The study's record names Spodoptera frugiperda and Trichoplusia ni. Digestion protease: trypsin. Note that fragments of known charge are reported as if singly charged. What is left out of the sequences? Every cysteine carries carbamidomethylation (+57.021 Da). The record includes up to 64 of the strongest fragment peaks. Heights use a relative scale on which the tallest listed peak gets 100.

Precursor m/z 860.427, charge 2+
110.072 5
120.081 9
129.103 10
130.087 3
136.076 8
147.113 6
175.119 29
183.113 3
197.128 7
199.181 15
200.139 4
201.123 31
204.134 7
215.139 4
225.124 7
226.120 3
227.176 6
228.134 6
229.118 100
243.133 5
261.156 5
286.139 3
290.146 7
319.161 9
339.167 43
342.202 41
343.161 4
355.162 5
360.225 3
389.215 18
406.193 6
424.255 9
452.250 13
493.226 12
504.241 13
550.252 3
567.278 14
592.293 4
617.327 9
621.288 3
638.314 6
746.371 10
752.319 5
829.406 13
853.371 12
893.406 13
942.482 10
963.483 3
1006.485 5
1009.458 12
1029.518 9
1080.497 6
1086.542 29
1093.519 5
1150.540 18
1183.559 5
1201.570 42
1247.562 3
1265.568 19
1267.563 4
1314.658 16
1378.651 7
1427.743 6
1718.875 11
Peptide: VELLDGSIM[+15.9949]ELDVDR (prob. 0.99)
Formula: C72H122N18O28S
Calculated mass: 1718.8397 Da
Matched intensity: 64%
Cleavages seen: 13 of 14
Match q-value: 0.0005
Peak annotations:
m/z 175.119: y1
m/z 290.146: y2
m/z 389.215: y3
m/z 504.241: y4
m/z 617.327: y5
m/z 746.371: y6
m/z 893.406: y7
m/z 1006.485: y8
m/z 1093.519: y9
m/z 1150.540: y10
m/z 1265.568: y11
m/z 1378.651: y12
m/z 229.118: b2
m/z 342.202: b3
m/z 829.406: y7-CH4SO
m/z 1029.518: y9-CH4SO
m/z 1086.542: y10-CH4SO
m/z 1201.570: y11-CH4SO
m/z 1247.562: y11-H2O
m/z 1314.658: y12-CH4SO
m/z 1427.743: y13-CH4SO
m/z 201.123: a2
m/z 199.181: internal LL-CO
m/z 215.139: internal EL-CO
m/z 225.124: internal EL-H2O
m/z 227.176: internal LL
m/z 243.133: internal EL
m/z 286.139: internal LDG